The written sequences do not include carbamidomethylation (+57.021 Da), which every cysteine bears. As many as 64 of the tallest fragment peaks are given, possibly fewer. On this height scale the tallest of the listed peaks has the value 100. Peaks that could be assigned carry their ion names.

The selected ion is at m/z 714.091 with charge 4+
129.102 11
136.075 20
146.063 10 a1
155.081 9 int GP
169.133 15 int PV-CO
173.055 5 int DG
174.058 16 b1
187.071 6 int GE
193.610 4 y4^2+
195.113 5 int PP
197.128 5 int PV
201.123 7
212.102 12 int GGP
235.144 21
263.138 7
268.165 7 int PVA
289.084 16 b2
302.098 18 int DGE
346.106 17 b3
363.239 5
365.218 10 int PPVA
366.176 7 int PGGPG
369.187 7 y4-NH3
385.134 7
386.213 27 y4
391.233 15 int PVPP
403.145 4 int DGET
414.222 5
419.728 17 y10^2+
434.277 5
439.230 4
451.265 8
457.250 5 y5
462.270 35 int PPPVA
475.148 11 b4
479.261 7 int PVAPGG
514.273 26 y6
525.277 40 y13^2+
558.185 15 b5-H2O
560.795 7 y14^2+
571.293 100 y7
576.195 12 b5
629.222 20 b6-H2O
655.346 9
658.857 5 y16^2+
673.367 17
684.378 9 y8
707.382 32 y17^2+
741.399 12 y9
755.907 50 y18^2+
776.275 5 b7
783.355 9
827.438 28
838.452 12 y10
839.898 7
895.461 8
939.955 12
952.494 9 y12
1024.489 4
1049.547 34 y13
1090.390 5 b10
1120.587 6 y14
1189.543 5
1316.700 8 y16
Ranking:
* [+42.0106]-MDGETAEEQGGPVPPPVAPGGPGLGGAPGGR	0.99
Formula: C121H189N35O43S
Bonds covered: 20 of 30
Organism: Homo sapiens
Order not fixed by the main ion series: A6-E7, E8-G10, G11-V13, P16-V17, P28-R31

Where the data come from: Organism of origin: Homo sapiens. Enzyme used for proteolysis: trypsin. These are HCD spectra.